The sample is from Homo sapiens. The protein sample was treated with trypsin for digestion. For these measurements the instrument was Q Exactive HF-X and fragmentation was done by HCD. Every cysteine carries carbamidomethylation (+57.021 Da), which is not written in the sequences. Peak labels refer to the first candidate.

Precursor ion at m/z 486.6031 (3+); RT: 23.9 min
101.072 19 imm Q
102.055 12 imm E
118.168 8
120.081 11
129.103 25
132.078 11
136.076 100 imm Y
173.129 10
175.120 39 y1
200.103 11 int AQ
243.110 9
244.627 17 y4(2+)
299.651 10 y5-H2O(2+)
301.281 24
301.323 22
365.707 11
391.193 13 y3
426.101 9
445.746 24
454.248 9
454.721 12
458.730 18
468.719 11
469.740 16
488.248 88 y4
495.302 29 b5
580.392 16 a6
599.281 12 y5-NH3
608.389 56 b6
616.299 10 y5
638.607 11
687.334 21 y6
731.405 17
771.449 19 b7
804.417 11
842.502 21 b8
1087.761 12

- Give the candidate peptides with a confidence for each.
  {"RPAAVLYAQPSER": "near certain, 99%"}

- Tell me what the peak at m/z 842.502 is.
  m/z 842.502 is identified as b8, representing the first 8 residues (RPAAVLYA), charge 1+.

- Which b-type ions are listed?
  b5, b6, b7 and b8.